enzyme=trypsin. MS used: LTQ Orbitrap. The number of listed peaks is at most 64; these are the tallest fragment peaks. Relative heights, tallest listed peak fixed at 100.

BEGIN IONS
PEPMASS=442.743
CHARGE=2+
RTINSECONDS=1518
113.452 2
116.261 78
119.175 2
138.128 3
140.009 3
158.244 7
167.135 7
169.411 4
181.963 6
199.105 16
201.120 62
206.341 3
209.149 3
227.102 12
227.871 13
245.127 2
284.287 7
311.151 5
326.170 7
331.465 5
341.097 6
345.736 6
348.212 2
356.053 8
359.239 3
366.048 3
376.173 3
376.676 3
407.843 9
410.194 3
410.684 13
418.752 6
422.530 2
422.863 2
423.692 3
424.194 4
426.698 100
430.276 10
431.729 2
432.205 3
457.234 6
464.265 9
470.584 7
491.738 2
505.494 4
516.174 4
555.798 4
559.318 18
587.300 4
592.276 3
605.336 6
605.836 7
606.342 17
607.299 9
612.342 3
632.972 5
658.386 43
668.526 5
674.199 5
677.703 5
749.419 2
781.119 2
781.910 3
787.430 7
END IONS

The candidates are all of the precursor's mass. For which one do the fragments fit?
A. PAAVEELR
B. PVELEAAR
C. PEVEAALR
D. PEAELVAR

C. Matched ions (b and y): 1 for A, 3 for B, 7 for C and 3 for D.

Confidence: confident, 98%
Assignments:
  359.239 y3
  430.276 y4
  559.318 y5
  658.386 y6
  787.430 y7
  227.102 b2
  326.170 b3
  199.105 a2